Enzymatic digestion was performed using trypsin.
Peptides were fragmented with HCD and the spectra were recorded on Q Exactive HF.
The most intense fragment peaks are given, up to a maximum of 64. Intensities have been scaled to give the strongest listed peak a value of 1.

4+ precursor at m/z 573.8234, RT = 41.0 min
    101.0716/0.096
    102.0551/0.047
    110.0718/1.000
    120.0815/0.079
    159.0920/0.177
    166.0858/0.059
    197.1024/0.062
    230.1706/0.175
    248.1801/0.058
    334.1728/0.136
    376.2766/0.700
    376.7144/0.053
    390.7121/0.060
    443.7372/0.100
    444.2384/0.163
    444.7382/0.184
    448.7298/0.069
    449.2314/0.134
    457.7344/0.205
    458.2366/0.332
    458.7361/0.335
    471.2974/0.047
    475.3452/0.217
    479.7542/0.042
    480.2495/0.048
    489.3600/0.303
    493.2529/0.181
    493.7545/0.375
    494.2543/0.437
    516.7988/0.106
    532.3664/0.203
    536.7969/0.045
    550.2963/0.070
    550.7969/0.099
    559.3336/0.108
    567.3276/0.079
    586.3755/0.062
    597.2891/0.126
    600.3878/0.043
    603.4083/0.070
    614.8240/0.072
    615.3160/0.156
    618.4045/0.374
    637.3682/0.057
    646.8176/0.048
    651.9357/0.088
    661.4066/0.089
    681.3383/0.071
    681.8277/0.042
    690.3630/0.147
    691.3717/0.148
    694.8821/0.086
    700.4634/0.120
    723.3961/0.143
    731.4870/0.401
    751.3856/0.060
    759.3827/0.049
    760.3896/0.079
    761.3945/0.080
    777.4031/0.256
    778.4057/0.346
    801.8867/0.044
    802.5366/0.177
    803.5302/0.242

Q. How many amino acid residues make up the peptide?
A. The peptide is 14 residues long.

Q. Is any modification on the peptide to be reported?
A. Yes. Mods: a TMT 6/10/11-plex tag on the N-terminus, a TMT 6/10/11-plex tag on K1, carbamidomethylation on C5 and a TMT 6/10/11-plex tag on K14.

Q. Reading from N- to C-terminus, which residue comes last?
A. K (lysine).

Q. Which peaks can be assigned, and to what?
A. 376.2766 [y1 +K(tmt)]; 475.3452 [y2 +V]; 532.3664 [y3 +G]; 661.4066 [y4 +E]; 516.7988 [b5++]; 637.3682 [b7++ +IQ]; 694.8821 [b8++ +D]; 723.3961 [b9++ +G]; 731.4870 [a3]; 101.0716 [imm Q]; 102.0551 [imm E]; 159.0920 [imm W]; 230.1706 [whole tag]

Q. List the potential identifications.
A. (tmt)-K(tmt)GDIC(cam)IQDGWEGVK(tmt), probability 99%

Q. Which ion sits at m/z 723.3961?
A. m/z 723.3961 = b9++; the first 9 residues (KGDICIQDG), charge 2+.

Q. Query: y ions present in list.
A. y1, y2, y3 and y4.

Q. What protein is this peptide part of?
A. small monomeric GTPase (Rab39a, D3ZZP2), residues 181 to 194.